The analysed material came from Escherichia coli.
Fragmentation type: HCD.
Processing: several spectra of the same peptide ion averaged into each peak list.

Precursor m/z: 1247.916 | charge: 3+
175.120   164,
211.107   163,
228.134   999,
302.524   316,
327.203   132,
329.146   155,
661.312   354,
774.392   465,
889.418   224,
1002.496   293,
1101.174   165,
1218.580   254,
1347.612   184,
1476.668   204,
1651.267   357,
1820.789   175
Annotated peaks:
m/z 228.134: b2
m/z 774.392: y6
m/z 661.312: y5
m/z 1002.496: y8
m/z 1218.580: y10
m/z 889.418: y7
m/z 1347.612: y11
m/z 1820.789: y16
m/z 175.120: y1
m/z 211.107: b2-NH3
m/z 329.146: internal NVD
m/z 327.203: b3
Rank 1: INVDPGTMSPIQHGEVFVTEDGAETDLDLGHYER, 90%
Chemical formula: C161H245N43O58S
Theoretical neutral mass: 3740.7264 Da
Intensity explained: 77%
Cleavages seen: 10 of 33
Protein's organism: Escherichia coli
Order not shown by the fragments: I1-N2, D4-V18, T19-A23, T25-D26, G30-E33